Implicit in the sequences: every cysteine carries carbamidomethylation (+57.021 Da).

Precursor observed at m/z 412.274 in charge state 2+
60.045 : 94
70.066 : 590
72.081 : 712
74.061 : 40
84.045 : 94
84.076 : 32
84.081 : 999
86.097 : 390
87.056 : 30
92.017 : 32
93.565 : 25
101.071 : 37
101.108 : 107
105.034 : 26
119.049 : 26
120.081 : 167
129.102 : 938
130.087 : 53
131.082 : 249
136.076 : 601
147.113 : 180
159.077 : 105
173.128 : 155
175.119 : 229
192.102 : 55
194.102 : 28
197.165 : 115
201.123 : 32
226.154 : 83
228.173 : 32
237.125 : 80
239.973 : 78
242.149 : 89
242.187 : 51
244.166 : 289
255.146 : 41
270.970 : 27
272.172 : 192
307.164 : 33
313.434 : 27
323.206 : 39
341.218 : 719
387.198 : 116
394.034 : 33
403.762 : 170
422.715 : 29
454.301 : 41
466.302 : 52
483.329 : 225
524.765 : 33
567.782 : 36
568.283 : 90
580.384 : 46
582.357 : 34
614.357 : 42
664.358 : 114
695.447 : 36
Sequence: KLQIPPK (prob. 0.99)
Mods: none; Formula: C39H70N10O9; Calculated mass: 822.5327 Da; Share of listed intensity explained: 57%; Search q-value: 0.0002; Protein's organism: Arabidopsis thaliana; Measured neutral mass: 822.533 Da; Stretches of unproven order: none
Ions assigned:
84.081	Imm-K-17
129.102	y1-18
341.218	y3
70.066	Imm-P
86.097	Imm-L/I
244.166	y2
483.329	b4
147.113	y1
403.762	p-17(2+)
101.108	a1
84.045	Imm-Q-17
226.154	y2-18
130.087	y1-17
466.302	b4-17
242.187	b2
580.384	b5
454.301	y4
323.206	y3-18
101.071	Imm-Q
695.447	y6
582.357	y5

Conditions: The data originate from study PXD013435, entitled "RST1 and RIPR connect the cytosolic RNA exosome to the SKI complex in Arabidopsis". Origin (species): Arabidopsis thaliana. The digesting enzyme was trypsin. Acquisition instrument: Q Exactive.